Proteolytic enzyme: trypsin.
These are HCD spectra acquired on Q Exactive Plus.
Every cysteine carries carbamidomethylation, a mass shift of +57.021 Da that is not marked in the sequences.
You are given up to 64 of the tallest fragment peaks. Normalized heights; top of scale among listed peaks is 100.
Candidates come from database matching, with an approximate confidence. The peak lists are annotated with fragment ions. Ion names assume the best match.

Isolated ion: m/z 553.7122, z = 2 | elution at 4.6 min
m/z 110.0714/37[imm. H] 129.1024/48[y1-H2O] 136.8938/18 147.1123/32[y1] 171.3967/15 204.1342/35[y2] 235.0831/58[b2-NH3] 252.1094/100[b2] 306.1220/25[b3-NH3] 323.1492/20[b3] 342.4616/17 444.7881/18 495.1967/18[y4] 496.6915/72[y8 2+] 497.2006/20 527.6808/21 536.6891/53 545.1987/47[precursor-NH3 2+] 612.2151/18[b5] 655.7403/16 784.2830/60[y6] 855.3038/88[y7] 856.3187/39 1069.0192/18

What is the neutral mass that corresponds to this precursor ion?
Taking the proton mass 1.00728 off the m/z and then multiplying by 2 gives 1105.410 Da.

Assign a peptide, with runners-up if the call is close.
  NHACEMCGK (prob. 99%)

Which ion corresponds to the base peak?
m/z 252.1094 is labelled b2, which refers to the first 2 residues (NH), charge 1+.

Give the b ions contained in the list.
b2, b3 and b5.